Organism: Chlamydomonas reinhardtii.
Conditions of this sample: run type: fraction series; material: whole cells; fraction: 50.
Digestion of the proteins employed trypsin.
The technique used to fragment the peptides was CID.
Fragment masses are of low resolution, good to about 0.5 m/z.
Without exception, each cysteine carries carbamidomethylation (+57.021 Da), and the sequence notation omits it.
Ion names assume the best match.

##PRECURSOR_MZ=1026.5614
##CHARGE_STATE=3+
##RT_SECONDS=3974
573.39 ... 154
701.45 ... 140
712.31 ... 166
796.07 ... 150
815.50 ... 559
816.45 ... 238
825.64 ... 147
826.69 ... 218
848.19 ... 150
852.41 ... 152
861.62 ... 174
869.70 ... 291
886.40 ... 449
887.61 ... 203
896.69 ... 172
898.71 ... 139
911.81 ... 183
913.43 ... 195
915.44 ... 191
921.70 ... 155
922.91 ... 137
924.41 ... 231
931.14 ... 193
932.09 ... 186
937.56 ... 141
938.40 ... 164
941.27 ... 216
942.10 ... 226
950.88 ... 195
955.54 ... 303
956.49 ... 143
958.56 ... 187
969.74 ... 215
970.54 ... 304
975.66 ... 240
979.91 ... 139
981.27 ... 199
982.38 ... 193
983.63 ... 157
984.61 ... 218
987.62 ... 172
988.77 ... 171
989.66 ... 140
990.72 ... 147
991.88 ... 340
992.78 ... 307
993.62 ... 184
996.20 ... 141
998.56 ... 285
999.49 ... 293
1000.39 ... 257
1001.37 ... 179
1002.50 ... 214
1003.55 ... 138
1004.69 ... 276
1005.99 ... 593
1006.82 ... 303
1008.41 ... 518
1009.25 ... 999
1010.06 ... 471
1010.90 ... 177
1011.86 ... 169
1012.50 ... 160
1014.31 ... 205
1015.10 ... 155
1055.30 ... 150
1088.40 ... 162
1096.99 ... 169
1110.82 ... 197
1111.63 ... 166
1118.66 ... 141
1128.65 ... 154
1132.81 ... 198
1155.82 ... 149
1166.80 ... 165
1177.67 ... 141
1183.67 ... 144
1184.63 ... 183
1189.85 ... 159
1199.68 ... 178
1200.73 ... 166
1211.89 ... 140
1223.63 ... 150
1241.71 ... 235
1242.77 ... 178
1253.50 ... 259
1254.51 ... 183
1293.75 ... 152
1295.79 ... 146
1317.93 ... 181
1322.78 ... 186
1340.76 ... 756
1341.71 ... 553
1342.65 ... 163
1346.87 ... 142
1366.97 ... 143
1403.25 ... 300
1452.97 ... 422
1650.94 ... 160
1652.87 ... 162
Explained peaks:
* 573.39 = y5
* 701.45 = y6
* 815.50 = y7
* 886.40 = y8
* 999.49 = y9
* 1128.65 = y10
* 1199.68 = y11
* 869.70 = y17^2
* 984.61 = y19^2
* 1241.71 = b13
* 825.64 = b17^2
* 1317.93 = b27^2
* 1223.63 = b13-H2O
* 1322.78 = b14-H2O
* 975.66 = b21^2 or y19-H2O^2
* 1340.76 = b14 or y26^2
* 816.45 = y7 M+1
* 1200.73 = y11 M+1
* 1242.77 = b13 M+1
Candidate: VLAGGSAVQLDVMVPLVGTAAELANQEGLVR (good, 90%)
Mods: none
Elemental formula: C134H229N37O43S
Monoisotopic mass: 3076.6591 Da
Matched intensity: 22%
Bond coverage: 12 of 30
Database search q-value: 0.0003
From protein: pyruvate, phosphate dikinase (CHLRE_17g734548v5, A0A2K3CR97)
Location: 776-806
Species: Chlamydomonas reinhardtii
Measured neutral mass: 3076.662 Da